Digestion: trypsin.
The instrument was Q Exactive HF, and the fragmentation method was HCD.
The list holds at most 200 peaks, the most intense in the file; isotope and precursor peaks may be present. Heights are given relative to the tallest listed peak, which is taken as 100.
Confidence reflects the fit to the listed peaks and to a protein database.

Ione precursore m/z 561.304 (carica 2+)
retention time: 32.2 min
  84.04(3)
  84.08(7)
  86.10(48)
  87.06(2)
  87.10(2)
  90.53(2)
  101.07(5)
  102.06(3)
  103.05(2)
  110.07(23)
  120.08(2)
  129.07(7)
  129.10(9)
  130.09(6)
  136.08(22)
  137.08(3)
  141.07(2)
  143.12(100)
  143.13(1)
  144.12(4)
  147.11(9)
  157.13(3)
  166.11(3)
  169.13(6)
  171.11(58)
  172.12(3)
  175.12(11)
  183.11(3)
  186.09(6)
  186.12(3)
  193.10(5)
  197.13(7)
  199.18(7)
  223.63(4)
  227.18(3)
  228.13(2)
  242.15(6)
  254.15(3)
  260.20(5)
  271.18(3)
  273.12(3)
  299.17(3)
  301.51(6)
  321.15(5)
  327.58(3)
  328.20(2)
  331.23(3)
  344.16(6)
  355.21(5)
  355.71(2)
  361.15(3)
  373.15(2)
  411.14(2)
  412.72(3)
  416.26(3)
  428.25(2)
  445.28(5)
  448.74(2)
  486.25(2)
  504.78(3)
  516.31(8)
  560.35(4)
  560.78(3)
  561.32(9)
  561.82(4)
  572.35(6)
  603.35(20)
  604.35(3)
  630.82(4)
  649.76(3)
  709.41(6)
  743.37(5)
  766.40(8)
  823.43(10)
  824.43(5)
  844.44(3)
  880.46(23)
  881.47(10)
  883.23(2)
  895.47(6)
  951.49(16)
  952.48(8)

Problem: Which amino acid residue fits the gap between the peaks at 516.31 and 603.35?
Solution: The spacing of 87.04 matches serine (S), whose residue mass is 87.03.

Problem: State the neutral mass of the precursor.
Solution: The calculation (m/z − 1.00728) × 2 returns 1120.593 Da.

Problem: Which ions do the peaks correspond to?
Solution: imm. K-NH3 at 84.08; imm. L/I at 86.10; imm. N at 87.06; imm. L/I iso1 at 87.10; internal AG-CO at 101.07; internal AG at 129.07; y1-H2O at 129.10; y1-NH3 at 130.09; imm. Y at 136.08; imm. Y iso1 at 137.08; a2 at 143.12; a2 iso1 at 144.12; y1 at 147.11; b2 at 171.11; b2 iso1 at 172.12; internal AN at 186.09; b3 at 242.15; y2 at 260.20; a4 at 271.18; internal SAN at 273.12; b4 at 299.17; y3 at 331.23; internal SANA at 344.16; y4-NH3 at 428.25; y4 at 445.28; y5 at 516.31; y6 at 603.35; y6 iso1 at 604.35; y7 at 766.40; y8 at 823.43; y8 iso1 at 824.43; y9 at 880.46; y9 iso1 at 881.47; y10 at 951.49

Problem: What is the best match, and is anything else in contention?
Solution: GLAGGYSANALK
Assignment confidence: 0.99

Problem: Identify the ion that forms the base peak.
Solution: Identity of m/z 143.12: a2 - the first 2 residues (GL), charge 1+, minus CO.